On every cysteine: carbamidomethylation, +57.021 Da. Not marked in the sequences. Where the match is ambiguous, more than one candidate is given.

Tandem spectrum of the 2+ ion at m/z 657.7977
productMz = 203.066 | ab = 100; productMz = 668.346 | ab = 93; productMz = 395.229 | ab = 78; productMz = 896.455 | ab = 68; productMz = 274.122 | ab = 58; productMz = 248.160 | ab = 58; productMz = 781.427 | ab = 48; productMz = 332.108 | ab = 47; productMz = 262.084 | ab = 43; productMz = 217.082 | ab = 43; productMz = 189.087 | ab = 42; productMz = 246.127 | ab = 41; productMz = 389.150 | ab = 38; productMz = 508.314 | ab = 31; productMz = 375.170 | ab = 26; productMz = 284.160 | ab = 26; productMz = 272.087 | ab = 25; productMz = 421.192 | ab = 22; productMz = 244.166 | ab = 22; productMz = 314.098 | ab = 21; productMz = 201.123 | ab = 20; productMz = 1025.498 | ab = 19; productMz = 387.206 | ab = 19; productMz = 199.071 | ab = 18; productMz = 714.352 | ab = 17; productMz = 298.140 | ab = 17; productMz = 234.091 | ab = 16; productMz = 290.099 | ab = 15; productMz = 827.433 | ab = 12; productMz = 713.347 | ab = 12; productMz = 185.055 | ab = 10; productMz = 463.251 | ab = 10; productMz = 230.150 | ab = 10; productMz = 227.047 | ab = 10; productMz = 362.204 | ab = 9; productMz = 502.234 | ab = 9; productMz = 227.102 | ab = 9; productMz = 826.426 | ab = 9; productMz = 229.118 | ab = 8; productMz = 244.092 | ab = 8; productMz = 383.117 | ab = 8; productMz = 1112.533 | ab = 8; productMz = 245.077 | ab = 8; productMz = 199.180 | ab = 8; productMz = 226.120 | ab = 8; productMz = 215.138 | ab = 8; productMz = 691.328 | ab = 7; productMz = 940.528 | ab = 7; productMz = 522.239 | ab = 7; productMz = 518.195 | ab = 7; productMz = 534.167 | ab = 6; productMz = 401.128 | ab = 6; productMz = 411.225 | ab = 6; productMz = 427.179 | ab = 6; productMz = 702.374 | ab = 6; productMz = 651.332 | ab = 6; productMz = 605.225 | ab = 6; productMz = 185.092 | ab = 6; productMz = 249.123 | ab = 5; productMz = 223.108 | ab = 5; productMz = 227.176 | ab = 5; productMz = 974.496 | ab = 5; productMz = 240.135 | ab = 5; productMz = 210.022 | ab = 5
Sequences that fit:
1. SDSEDICLFTK	99%
Modified residues: only the fixed ones; Chemical formula: C55H87N13O22S; Explained intensity: 74%; Backbone bonds with an ion: 8 of 10; Source protein: Ribosomal L1 domain-containing protein 1 (RSL1D1, O76021); Species: Homo sapiens
Labelled peaks:
- b2, 203.066
- y5, 668.346
- y3, 395.229
- y7, 896.455
- int. IC, 274.122
- y2, 248.160
- y6, 781.427
- int. DSE, 332.108
- int. SE, 217.082
- int. SE-CO, 189.087
- int. IC-CO, 246.127
- int. DIC, 389.150
- y4, 508.314
- b3-H2O, 272.087
- int. CLF, 421.192
- int. DSE-H2O, 314.098
- int. DI-CO, 201.123
- y8, 1025.498
- int. ICL, 387.206
- int. SE-H2O, 199.071
- b3, 290.099
- b2-H2O, 185.055
- y2-H2O, 230.150
- int. DICL, 502.234
- int. DI, 229.118
- y9, 1112.533
- int. ED, 245.077
- int. CLFT, 522.239
- int. EDIC, 518.195
- b5, 534.167
- b4-H2O, 401.128
- int. FT, 249.123

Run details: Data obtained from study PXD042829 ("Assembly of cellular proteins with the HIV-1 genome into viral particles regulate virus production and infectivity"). The sample was prepared from Homo sapiens. Conditions of this sample: strain: SupT1; material: whole-cell lysate; dataset: whole-cell proteome. The digest was prepared with trypsin. The measurements were made on Q Exactive. Charge deconvolution was applied to those fragments whose charge was readable.